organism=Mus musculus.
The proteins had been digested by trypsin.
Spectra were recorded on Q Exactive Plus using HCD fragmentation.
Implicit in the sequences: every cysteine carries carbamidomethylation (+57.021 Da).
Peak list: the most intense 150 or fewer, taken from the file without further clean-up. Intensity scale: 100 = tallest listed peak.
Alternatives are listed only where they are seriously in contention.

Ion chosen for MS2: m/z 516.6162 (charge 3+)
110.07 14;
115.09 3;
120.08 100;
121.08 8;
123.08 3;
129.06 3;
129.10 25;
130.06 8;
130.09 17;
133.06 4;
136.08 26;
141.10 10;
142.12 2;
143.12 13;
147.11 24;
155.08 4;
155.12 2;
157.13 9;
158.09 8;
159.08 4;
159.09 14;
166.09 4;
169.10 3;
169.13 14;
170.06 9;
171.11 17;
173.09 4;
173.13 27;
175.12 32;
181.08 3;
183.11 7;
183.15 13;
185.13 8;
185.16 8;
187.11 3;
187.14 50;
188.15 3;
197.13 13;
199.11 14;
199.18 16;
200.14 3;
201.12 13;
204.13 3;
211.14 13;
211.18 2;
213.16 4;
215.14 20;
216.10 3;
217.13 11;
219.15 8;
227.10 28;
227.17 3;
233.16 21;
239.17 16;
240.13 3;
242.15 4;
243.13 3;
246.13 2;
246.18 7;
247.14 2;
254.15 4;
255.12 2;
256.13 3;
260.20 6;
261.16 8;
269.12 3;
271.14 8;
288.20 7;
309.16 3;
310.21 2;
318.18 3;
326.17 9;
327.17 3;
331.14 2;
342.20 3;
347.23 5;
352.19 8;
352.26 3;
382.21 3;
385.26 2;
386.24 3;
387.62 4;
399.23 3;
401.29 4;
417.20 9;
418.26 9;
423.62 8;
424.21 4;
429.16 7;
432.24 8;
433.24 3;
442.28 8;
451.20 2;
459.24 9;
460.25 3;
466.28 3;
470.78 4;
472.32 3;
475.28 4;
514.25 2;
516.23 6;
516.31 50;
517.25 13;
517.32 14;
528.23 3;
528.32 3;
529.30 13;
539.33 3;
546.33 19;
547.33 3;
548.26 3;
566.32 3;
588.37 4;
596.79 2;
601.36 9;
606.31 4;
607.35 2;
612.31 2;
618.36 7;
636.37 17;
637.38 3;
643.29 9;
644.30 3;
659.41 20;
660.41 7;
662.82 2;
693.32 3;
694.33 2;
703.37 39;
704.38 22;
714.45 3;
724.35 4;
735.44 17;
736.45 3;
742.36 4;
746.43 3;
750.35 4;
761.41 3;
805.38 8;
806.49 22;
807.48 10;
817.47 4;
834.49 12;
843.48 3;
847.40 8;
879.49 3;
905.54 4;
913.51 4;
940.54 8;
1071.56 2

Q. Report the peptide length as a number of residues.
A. A total of 14 residues.

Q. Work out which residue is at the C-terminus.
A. Lysine [K].

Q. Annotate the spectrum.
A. 147.11: y1 +K | 260.20: y2 +L | 347.23: y3 +S | 418.26: y4 +A | 546.33: y5 +Q | 659.41: y6 +L | 806.49: y7 +F | 905.54: y8 +V | 566.32: y10^2+ +PE | 215.14: b2 +TI | 417.20: b4 +SD | 514.25: b5 +P | 643.29: b6 +E | 742.36: b7 +V | 129.10: y1-18 | 130.09: y1-17 | 201.12: y4-17^2+ | 528.32: y5-18 | 529.30: y5-17 | 197.13: b2-18 | 724.35: b7-18 | 187.14: a2 | 326.17: internal PEV | 429.16: internal SDPE | 120.08: immonium F | 121.08: immonium F M+1 | 188.15: a2 M+1 | 547.33: y5 M+1 | 644.30: b6 M+1 | 660.41: y6 M+1

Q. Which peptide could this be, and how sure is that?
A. TISDPEVFLQASLK (prob. 99%)